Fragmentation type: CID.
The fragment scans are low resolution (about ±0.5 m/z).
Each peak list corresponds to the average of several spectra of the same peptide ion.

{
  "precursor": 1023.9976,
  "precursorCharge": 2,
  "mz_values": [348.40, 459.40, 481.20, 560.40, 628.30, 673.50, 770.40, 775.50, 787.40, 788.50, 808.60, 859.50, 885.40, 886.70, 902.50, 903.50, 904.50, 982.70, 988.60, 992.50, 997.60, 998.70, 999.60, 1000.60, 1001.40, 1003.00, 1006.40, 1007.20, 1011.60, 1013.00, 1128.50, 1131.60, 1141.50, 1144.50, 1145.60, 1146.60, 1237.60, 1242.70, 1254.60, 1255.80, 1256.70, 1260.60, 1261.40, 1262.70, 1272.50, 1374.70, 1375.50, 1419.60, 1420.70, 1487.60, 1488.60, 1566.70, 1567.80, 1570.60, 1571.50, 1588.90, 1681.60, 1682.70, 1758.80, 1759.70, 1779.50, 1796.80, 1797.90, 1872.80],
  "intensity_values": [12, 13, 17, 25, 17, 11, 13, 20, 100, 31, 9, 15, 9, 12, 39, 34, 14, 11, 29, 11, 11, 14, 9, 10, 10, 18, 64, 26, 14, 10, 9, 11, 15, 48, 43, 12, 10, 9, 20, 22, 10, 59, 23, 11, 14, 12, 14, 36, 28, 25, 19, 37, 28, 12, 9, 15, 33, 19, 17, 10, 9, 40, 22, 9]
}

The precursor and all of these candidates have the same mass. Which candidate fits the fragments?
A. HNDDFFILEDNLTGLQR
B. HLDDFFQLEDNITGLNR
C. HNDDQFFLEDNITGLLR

Result: B, HLDDFFQLEDNITGLNR. b and y ions with a match: 3 for A, 21 for B and 7 for C.

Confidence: confident
Explained peaks: {"459.40": "y4+", "481.20": "b4+", "560.40": "y5+", "628.30": "b5+", "673.50": "y6+", "770.40": "y7-NH3+", "775.50": "b6+", "787.40": "y7+", "788.50": "y7+ M+1", "885.40": "b7-H2O+ or y8-NH3+", "902.50": "y8+", "1128.50": "b9-NH3+", "1144.50": "y10+", "1145.60": "y10+ M+1", "1254.60": "y11-H2O+", "1260.60": "b10+", "1261.40": "b10+ M+1", "1272.50": "y11+", "1374.70": "b11+", "1419.60": "y12+", "1420.70": "y12+ M+1", "1487.60": "b12+", "1488.60": "b12+ M+1", "1566.70": "y13+", "1567.80": "y13+ M+1", "1570.60": "b13-H2O+", "1571.50": "b13-H2O+ M+1", "1588.90": "b13+", "1681.60": "y14+", "1682.70": "y14+ M+1", "1758.80": "b15+", "1759.70": "b15+ M+1", "1796.80": "y15+", "1797.90": "y15+ M+1", "1872.80": "b16+"}